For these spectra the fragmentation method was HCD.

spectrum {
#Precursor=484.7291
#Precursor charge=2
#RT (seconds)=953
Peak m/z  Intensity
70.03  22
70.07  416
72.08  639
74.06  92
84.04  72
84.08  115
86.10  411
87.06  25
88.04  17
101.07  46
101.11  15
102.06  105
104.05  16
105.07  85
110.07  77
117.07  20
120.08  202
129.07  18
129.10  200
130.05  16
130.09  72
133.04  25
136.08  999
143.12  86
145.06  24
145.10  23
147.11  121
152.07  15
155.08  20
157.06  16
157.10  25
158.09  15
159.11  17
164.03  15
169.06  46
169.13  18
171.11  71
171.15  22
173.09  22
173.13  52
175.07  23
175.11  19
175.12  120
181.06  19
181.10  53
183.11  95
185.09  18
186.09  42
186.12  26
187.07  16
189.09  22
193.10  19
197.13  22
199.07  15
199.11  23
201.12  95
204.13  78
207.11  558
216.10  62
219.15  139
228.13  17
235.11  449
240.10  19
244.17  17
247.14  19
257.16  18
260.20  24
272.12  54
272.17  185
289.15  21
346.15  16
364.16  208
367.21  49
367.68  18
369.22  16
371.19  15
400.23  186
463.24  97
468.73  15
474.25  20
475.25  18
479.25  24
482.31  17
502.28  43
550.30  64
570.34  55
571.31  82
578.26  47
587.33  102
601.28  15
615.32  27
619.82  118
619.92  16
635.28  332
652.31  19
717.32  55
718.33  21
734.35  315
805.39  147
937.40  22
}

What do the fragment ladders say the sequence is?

The precursor is at m/z 484.7291, its charge is 2+, and its neutral mass is 967.444 Da.

Reading from the C-terminal end, the y series starts at water plus a proton (19.018):
y1 147.11: +128.09 = K
y2 204.13: +57.02 = G
y3 364.16: +160.03 = C(+57.02)
y4 463.24: +99.08 = V
y5 578.26: +115.02 = D
y6 635.28: +57.02 = G
y7 734.35: +99.07 = V
y8 805.39: +71.04 = A
From the final y ion to the full peptide (MH+): 163.06 = Y

So the match is YAVGDVC[+57.0215]GK, and its mass works out to 967.443 Da.

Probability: 0.99
What each peak is: 72.08 is imm(V), 84.08 is imm(K-NH3), 88.04 is imm(D), 101.11 is imm(K), 129.10 is y1-H2O+, 130.09 is y1-NH3+, 133.04 is imm(C(cam)), 136.08 is imm(Y), 143.12 is internal-AV-CO, 147.11 is y1+, 157.10 is internal-VG, 171.11 is internal-AV, 186.12 is y2-H2O+, 204.13 is y2+, 207.11 is a2+, 228.13 is internal-AVG, 235.11 is b2+, 272.12 is internal-VGD, 346.15 is y3-H2O+, 364.16 is y3+, 367.68 is y7++, 371.19 is internal-VGDV, 463.24 is y4+, 578.26 is y5+, 635.28 is y6+, 717.32 is y7-NH3+, 734.35 is y7+, 805.39 is y8+